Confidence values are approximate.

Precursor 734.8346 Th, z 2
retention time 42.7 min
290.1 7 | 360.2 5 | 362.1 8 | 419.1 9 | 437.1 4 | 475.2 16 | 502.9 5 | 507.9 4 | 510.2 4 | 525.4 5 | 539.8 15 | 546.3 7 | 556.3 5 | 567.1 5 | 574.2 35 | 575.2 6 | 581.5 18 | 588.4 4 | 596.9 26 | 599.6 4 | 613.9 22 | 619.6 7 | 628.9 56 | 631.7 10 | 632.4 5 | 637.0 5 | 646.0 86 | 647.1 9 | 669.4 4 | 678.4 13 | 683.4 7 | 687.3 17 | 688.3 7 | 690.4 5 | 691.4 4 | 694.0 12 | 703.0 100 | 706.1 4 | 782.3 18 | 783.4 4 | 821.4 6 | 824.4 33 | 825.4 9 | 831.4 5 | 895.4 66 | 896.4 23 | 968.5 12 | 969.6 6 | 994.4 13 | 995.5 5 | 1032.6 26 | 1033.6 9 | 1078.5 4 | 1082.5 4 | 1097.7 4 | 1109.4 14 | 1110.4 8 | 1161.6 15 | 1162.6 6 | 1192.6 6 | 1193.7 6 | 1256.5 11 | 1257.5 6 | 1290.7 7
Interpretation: LVM[Oxidation]DVAHIHEEC[Carbamidomethyl] - 99%
Formula: C61H97N17O21S2; Calculated monoisotopic mass: 1467.6486 Da; Precursor mass error: +4.1 ppm; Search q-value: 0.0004; Neutral mass: 1467.655 Da; Termini: one end was not made by the enzyme; Order not shown by the fragments: none
Peak labels: 437.1 y3 +EEC[Carbamidomethyl], 574.2 y4 +H, 687.3 y5 +I, 824.4 y6 +H, 895.4 y7 +A, 994.4 y8 +V, 1109.4 y9 +D, 1256.5 y10 +M[Oxidation], 628.9 y10^2, 678.4 y11^2 +V, 360.2 b3 +LVM[Oxidation], 475.2 b4 +D, 782.3 b7 +VAH, 1032.6 b9 +IH, 1161.6 b10 +E, 581.5 b10^2, 1290.7 b11 +E, 646.0 b11^2, 290.1 y2-H2O, 419.1 y3-H2O, 556.3 b5-H2O, 546.3 a5, 575.2 y4 M+1, 688.3 y5 M+1, 783.4 b7 M+1, 825.4 y6 M+1, 896.4 y7 M+1, 995.5 y8 M+1, 1033.6 b9 M+1, 1110.4 y9 M+1, 1162.6 b10 M+1, 1257.5 y10 M+1

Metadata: The protease used was trypsin. For these measurements the instrument was LTQ Orbitrap Velos and fragmentation was done by CID. Fragment m/z values are accurate only to about 0.5.